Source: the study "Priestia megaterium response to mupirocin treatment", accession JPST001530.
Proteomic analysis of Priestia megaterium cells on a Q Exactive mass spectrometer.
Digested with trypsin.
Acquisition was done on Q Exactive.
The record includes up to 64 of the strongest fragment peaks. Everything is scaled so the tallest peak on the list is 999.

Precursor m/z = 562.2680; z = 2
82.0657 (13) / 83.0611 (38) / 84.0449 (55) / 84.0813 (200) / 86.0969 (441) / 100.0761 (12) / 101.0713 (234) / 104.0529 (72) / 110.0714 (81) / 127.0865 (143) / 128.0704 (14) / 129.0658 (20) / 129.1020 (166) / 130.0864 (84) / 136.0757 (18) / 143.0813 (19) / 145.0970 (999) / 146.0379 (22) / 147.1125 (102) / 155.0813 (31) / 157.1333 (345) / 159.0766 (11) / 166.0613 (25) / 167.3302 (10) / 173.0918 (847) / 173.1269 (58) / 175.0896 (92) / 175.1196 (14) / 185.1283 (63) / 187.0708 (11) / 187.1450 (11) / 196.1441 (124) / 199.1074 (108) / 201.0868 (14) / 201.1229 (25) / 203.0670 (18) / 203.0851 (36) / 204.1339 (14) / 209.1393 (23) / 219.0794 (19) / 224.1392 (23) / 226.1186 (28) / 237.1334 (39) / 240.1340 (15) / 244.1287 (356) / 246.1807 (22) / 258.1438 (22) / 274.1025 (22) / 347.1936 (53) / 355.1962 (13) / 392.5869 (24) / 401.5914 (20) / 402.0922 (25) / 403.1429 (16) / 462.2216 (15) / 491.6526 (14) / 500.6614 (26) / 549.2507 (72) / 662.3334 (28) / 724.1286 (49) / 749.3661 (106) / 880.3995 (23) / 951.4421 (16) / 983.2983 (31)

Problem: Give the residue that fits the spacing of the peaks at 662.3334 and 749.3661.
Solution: The gap amounts to 87.0327; the matching residue is serine (S) at residue mass 87.0320.

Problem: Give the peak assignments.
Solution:
ion	m/z
y1 +K	147.1125
y3 +AE	347.1936
y4 +D	462.2216
y5 +S	549.2507
y6 +I	662.3334
y7 +S	749.3661
y8 +M	880.3995
y9 +A	951.4421
b2 +TA	173.0918
b3 +A	244.1287
y1-H2O	129.1020
y1-NH3	130.0864
y2-H2O	258.1438
b2-H2O	155.0813
b3-H2O	226.1186
a2	145.0970
int AA	143.0813
int DA-CO	159.0766
int SI-CO	173.1269
int AM-CO	175.0896
int DA	187.0708
int AE	201.0868
int SI	201.1229
int SD	203.0670
int AM	203.0851
int MS	219.0794
int SDA	274.1025
int SDAE	403.1429
immonium E-H2O	84.0449
immonium K-NH3	84.0813
immonium L/I	86.0969
immonium M	104.0529

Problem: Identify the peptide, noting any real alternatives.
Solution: TAAMSISDAEK [0.99]

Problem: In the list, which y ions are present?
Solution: y1, y3, y4, y5, y6, y7, y8 and y9.

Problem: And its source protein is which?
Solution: Shikimate dehydrogenase (NADP(+)) (aroE, A0A0B6AE40), residues 171 to 181.

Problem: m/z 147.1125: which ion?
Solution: m/z 147.1125 is labelled y1, which refers to the last residue (K), charge 1+.